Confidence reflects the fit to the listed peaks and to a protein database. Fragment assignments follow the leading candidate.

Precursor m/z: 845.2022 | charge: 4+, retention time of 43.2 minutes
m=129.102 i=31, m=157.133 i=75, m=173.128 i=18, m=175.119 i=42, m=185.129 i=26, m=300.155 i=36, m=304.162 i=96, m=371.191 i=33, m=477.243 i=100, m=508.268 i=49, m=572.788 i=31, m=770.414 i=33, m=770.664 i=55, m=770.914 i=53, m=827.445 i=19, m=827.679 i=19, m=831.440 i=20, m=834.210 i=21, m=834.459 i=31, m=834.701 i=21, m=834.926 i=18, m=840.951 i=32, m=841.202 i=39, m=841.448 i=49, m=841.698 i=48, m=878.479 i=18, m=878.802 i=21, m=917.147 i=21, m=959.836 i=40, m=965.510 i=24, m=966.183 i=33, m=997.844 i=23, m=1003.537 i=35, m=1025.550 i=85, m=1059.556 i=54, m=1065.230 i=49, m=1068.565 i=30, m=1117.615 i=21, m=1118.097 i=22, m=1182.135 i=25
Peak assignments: y12+++ 477.243, y2 304.162, b30+++ 1025.550, a2 157.133, y29++++ iso1 770.664, y29++++ iso2 770.914, precursor-NH3++++ iso2 841.448, y9++ 508.268, y30+++ 1065.230, precursor-NH3++++ iso3 841.698, y1 175.119, precursor-NH3++++ iso1 841.202, b3 300.155, b4 371.191, y29++++ 770.414, precursor-NH3++++ 840.951, y10++ 572.788, b31+++ 1068.565, b2 185.129, b23++ 1182.135, y27+++ 965.510, b22++ 1117.615, y31++++ 827.445, b26+++ 878.479
Candidate peptides:
1. AIDAIEAEGGRVAAALVLLDREEGGRQAIEER (confidence 90%)
PTMs: none; Calculated monoisotopic mass: 3376.7699 Da; Explained intensity: 71%; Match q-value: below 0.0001; Protein match: Orotate phosphoribosyltransferase (pyrE, B2UPP1); Protein's organism: Akkermansia muciniphila; Residues whose order the peaks leave open: E6-D20, R21-E22, G24-R26, Q27-E30

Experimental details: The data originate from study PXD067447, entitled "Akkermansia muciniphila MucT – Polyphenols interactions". Taxonomy: Akkermansia muciniphila ATCC BAA-835. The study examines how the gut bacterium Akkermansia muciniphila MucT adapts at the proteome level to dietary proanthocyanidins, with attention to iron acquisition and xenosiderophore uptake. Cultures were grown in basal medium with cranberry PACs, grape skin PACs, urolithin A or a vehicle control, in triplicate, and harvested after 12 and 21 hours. Recorded for this sample: strain: MucT (ATCC BAA-835); material: cells; medium: basal medium; treatment: vehicle control; time: 12 h. The digest was prepared with trypsin. Instrument used: Orbitrap Exploris 480. Fragmentation used: HCD.